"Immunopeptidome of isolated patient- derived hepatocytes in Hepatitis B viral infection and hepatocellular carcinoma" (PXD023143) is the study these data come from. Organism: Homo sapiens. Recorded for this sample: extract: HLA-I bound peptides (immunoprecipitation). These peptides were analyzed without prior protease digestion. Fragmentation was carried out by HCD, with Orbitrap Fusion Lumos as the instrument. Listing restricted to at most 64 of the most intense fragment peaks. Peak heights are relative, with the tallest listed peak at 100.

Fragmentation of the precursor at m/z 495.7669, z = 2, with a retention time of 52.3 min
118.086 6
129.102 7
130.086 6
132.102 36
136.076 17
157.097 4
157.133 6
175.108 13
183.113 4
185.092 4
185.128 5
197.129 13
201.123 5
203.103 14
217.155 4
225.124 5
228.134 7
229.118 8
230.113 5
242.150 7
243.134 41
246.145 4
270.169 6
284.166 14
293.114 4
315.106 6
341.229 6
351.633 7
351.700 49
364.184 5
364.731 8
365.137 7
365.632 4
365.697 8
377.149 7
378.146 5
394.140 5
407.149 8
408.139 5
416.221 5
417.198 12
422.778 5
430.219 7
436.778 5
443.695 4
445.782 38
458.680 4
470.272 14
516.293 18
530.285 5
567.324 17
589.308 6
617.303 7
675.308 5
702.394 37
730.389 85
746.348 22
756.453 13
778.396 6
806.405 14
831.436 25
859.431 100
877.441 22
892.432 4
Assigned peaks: 132.102 y(1); 806.405 y(6); 877.441 y(7); 185.128 b(2); 341.229 b(3); 470.272 b(4); 567.324 b(5); 284.166 b(5)^2; 730.389 b(6); 365.697 b(6)^2; 859.431 b(7); 430.219 b(7)^2; 243.134 y(2)-18; 157.133 a(2); 702.394 a(6); 831.436 a(7); 293.114 int. YE; 136.076 imm Y
Shortlist:
1. IAREPYEL (confidence 0.99)
Mods: none
Backbone bonds with an ion: 7 of 7
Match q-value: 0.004
From protein: RNA-binding protein with multiple splicing (RBPMS, Q93062)
Residues: 128-135
Order not shown by the fragments: none